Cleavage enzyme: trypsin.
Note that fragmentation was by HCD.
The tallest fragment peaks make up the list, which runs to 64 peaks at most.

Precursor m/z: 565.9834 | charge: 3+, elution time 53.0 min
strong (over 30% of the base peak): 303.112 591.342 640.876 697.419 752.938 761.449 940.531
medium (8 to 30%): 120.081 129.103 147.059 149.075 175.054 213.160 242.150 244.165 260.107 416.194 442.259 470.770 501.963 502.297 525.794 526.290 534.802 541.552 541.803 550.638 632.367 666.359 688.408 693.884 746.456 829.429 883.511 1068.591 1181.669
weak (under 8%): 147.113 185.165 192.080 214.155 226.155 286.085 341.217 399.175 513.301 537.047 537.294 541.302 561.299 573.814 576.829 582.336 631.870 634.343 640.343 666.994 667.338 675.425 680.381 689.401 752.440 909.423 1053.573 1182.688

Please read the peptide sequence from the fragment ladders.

Precursor: m/z 565.9834; charge: 3+; neutral mass: 1694.928 Da.

y series read C-terminus first; origin at water plus a proton (19.018):
y1 147.113: +128.095 = K
y? 746.456: +599.343 = a gap, left open
y? 883.511: +137.055 = H
y? 940.531: +57.020 = G
y? 1068.591: +128.060 = Q
y? 1181.669: +113.078 = L/I
From the last y ion up to MH+: 514.27 = a gap, left open

b series, reading in from the N-terminus, initial value a proton (1.007):
b? 175.054: +174.047 = maybe S + S
b? 303.112: +128.058 = Q
b? 416.194: +113.082 = L/I

b 416.194 plus y 1181.669 differs from the neutral mass plus two protons by 99.08 = V

Reading, N- to C-terminus: [174.047]QLVLQGH[599.343]K (unresolved stretches are given as masses). Each L may be isoleucine.

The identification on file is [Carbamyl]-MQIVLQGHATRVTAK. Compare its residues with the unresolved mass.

The gap of 174.047 is [Carbamyl]-M, calculated 174.046.
The gap of 599.343 is ATRVTA, calculated 599.339.
The peptide's calculated mass is 1694.925 Da.

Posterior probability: 99%
Fragment assignments:
y12 2+ 640.876
y13 2+ 697.419
y11 2+ 591.342
y14-NH3 2+ 752.938
y14 2+ 761.449
b2 303.112
y9 940.531
b1 175.054
y10 2+ 534.802
y9 2+ 470.770
a1 147.059
y7 746.456
b3 416.194
y10-NH3 2+ 526.290
y1-H2O 129.103
y8 883.511
y10 1068.591
y11 1181.669
y10-H2O 2+ 525.794
y13-H2O 2+ 688.408
y12-NH3 2+ 632.367
int(QI) 242.150
y8 2+ 442.259
int(IV) 213.160
int(IV-CO) 185.165
y1 147.113
b3-NH3 399.175
y14-H2O 2+ 752.440
y12-H2O 2+ 631.870
y11-H2O 2+ 582.336
int(QI-CO) 214.155
b2-NH3 286.085
int(QIV) 341.217